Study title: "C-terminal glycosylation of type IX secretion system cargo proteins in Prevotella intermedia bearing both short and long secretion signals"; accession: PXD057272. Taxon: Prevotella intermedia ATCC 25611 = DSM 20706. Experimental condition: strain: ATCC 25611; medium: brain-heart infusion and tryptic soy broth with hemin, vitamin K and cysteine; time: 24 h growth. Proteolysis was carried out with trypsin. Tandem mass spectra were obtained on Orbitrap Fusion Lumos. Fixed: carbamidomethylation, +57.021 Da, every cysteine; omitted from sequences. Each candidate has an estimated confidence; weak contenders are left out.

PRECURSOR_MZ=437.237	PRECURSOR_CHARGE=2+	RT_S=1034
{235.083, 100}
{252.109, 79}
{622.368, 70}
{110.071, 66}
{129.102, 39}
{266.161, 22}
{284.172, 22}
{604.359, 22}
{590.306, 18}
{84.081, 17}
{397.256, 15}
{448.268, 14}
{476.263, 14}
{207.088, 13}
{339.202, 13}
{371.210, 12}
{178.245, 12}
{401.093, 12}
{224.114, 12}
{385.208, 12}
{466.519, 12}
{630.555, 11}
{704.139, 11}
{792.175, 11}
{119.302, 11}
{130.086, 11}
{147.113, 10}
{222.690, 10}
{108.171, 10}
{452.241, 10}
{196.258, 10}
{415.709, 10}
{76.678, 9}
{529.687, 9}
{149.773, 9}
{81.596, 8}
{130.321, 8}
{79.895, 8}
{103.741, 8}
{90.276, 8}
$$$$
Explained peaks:
147.113	y1 +K
284.172	y2 +H
397.256	y3 +L
622.368	y5 +PQ
252.109	b2 +NH
590.306	b5 +PQL
129.102	y1-H2O
130.086	y1-NH3
266.161	y2-H2O
235.083	b2-NH3
224.114	a2
339.202	int PQL
476.263	int HPQL
84.081	imm. K-NH3
110.071	imm. H
Proposed peptide: NHPQLHK [99%]
Elemental formula: C38H60N14O10
Bond coverage: 4 of 6
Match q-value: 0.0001